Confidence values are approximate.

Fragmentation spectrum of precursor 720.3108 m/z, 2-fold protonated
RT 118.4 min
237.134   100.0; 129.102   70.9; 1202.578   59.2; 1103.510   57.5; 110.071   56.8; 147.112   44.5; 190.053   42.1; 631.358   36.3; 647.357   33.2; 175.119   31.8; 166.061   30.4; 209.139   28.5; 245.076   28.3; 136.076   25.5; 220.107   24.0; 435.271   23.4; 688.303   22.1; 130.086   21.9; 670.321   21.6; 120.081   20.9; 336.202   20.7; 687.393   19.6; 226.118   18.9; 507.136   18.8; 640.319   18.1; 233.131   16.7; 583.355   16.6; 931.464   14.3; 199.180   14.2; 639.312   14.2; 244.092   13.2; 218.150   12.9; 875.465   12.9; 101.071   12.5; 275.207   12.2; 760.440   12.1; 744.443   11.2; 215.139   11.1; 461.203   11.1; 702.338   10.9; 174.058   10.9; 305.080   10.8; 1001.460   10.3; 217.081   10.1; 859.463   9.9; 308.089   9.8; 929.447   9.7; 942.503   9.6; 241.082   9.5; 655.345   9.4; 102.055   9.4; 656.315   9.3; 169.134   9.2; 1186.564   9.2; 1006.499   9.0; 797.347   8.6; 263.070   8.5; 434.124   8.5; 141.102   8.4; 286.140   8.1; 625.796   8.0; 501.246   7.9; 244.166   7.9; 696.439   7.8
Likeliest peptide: (+42.01)-M(+15.99)DEM(+15.99)DLPQMKK, probability 0.80; else (+42.01)-M(+15.99)DEMDLPQM(+15.99)KK, probability 0.10
Protein: Guanine nucleotide-binding protein subunit gamma (gng13b, Q6DH00)
Position in protein: 1-11
Species: Danio rerio
Neutral mass: 1438.607 Da
Assigned peaks, assuming the first:
m/z 129.102: y1-H2O
m/z 147.112: y1
m/z 190.053: b1
m/z 631.358: y5
m/z 130.086: y1-NH3
m/z 101.071: Q immonium
m/z 275.207: y2
m/z 744.443: y6
m/z 305.080: b2
m/z 859.463: y7
m/z 942.503: y8-CH4SO
m/z 241.082: b2-CH4SO
m/z 102.055: E immonium
m/z 1006.499: y8
m/z 434.124: b3
m/z 625.796: y10²⁺

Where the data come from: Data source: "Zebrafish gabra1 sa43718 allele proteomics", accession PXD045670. Taxonomy: Danio rerio. Sample conditions: material: whole brain homogenate. Enzyme: trypsin. Instrument | Q Exactive.